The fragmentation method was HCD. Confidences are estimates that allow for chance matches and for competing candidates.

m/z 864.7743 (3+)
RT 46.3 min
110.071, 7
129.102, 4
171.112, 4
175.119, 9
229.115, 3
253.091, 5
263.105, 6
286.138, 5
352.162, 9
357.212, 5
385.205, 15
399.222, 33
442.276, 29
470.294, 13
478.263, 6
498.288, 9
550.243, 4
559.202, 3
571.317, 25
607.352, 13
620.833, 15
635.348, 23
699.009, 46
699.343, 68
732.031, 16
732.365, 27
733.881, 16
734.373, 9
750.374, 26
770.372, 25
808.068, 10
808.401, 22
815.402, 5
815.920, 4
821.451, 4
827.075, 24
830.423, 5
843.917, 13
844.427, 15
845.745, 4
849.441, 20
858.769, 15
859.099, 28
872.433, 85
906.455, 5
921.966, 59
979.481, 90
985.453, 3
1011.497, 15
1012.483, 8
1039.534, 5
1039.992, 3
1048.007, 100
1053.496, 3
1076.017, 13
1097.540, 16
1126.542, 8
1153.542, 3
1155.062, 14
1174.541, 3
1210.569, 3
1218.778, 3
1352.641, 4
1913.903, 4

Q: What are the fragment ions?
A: 175.12 is y1 +R, 442.28 is y4 +PGL, 571.32 is y5 +E, 478.26 is y8²⁺ +RID, 620.83 is y11²⁺ +GVE, 733.88 is y13²⁺ +PE, 815.40 is y14²⁺ +Y, 843.92 is y15²⁺ +G, 872.43 is y16²⁺ +G, 921.97 is y17²⁺ +V, 979.48 is y18²⁺ +D, 1048.01 is y19²⁺ +H, 1097.54 is y20²⁺ +V, 1155.06 is y21²⁺ +D, 770.37 is y21³⁺, 808.07 is y22³⁺ +I, 827.08 is y23³⁺ +G, 171.11 is b2 +LG, 399.22 is b4 +ID, 498.29 is b5 +V, 635.35 is b6 +H, 750.37 is b7 +D, 849.44 is b8 +V, 906.46 is b9 +G, 1126.54 is b11 +GY, 1352.64 is b13 +PE, 1011.50 is b19²⁺, 1076.02 is b20²⁺ +E, 732.37 is b7-H2O, 470.29 is a5, 607.35 is a6, 821.45 is a8, 858.77 is parent-H2O³⁺, 859.10 is parent-NH3³⁺, 229.12 is int ID, 253.09 is int HD, 286.14 is int GID, 352.16 is int DVH, 385.21 is int GIDV, 110.07 is imm H, 808.40 is y22³⁺ iso1, 844.43 is y15²⁺ iso1

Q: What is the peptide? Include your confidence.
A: LGIDVHDVGGYPEGVERIDEPGLR [confident]